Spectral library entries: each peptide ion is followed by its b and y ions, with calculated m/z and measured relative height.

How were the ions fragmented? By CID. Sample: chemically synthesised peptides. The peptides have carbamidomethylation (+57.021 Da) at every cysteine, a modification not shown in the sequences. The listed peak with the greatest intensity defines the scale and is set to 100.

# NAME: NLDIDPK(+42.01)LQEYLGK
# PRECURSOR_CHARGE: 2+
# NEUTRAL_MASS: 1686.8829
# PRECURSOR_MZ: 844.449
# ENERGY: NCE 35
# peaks
> 317.218|3 <y3>
> 343.161|19 <b3>
> 456.245|13 <b4>
> 480.282|7 <y4>
> 559.316|13 <y9++>
> 571.272|24 <b5>
> 609.324|11 <y5>
> 616.830|8 <y10++>
> 673.372|2 <y11++>
> 730.885|8 <y12++>
> 737.383|18 <y6>
> 771.396|1 <b13++>
> 787.427|5 <y13++>
> 850.467|4 <y7>
> 951.515|9 <b8>
> 1020.572|3 <y8>
> 1079.573|8 <b9>
> 1117.625|100 <y9>
> 1208.616|6 <b10>
> 1232.652|86 <y10>
> 1345.736|19 <y11>
> 1371.679|6 <b11>
> 1460.763|21 <y12>
> 1484.763|10 <b12>
> 1541.785|2 <b13>

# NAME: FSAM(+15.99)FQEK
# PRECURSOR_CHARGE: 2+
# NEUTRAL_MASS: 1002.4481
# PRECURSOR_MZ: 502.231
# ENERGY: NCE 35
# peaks
> 147.113|1 <y1>
> 235.108|24 <b2>
> 276.155|7 <y2>
> 306.145|3 <b3>
> 349.663|1 <y5++>
> 385.181|21 <y6++>
> 404.214|6 <y3>
> 453.180|12 <b4>
> 551.282|28 <y4>
> 600.249|3 <b5>
> 698.318|27 <y5>
> 728.307|6 <b6>
> 769.355|100 <y6>
> 856.387|32 <y7>
> 857.350|18 <b7>

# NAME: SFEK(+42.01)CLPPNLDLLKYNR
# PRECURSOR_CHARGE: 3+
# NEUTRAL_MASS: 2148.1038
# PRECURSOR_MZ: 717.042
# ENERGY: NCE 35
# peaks
> 364.150|1 <b3>
> 452.225|1 <y3>
> 534.256|6 <b4>
> 623.351|4 <y10++>
> 671.878|100 <y11++>
> 693.404|1 <y5>
> 694.286|8 <b5>
> 728.861|16 <b12++>
> 807.371|11 <b6>
> 808.435|29 <y13++>
> 849.450|1 <b14++>
> 893.488|13 <y14++>
> 958.009|9 <y15++>
> 1245.695|1 <y10>

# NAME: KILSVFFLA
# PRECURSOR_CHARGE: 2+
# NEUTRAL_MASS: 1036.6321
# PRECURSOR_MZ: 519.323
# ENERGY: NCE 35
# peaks
> 203.139|11 <y2>
> 242.186|8 <b2>
> 350.207|13 <y3>
> 355.270|6 <b3>
> 418.257|19 <b7++>
> 442.302|3 <b4>
> 474.799|100 <b8++>
> 497.276|73 <y4>
> 541.371|26 <b5>
> 683.376|5 <y6>
> 688.439|9 <b6>
> 796.460|4 <y7>
> 835.508|33 <b7>
> 948.592|4 <b8>